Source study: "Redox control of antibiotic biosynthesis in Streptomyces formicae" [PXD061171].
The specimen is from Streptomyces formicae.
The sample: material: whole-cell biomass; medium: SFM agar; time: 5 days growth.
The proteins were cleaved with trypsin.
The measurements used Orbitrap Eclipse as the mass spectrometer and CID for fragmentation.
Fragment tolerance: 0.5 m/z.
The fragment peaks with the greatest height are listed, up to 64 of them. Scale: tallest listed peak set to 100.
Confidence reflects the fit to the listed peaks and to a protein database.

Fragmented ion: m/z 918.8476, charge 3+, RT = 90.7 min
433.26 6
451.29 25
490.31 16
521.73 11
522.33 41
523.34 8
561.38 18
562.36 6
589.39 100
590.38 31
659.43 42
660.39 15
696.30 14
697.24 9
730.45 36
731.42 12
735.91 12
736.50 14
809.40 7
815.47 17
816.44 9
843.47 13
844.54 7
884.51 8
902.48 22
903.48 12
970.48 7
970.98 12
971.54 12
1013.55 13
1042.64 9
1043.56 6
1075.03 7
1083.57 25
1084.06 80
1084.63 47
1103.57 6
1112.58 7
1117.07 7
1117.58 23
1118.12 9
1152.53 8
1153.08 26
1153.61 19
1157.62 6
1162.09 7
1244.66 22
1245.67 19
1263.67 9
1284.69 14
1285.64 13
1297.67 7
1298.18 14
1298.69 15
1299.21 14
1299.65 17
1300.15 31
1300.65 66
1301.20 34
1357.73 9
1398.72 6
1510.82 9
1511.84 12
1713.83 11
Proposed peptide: (tmtpro)-GAGVPESPLGDLISDAQLAHAK(tmtpro)
P(correct): 99%
Elemental formula: C109[13C]14H202N28[15N]4O38
Share of listed intensity explained: 65%
Bond coverage: 16 of 21
Protein's organism: Streptomyces formicae
Residues the ladder does not order: G1-A2, P5-E6, P8-L9, G10-D11, A16-Q17
Fragment matches:
433.26: b2
451.29: y1
490.31: b3
521.73: y7++
522.33: y2
523.34: y2 isotope
561.38: a4
589.39: b4
590.38: b4 isotope
659.43: y3
660.39: y3 isotope
730.45: y4
731.42: y4 isotope
735.91: y11++
815.47: b6
816.44: b6 isotope
843.47: y5
844.54: y5 isotope
884.51: b7-H2O
902.48: b7
903.48: b7 isotope
970.98: y16++
971.54: y6 or a8
1042.64: y7
1043.56: y7 isotope
1084.06: y18++
1084.63: a9
1112.58: b9
1117.58: b20++
1157.62: y8
1162.09: y20++
1244.66: y9
1245.67: y9 isotope
1284.69: b11
1285.64: b11 isotope
1357.73: y10
1510.82: b13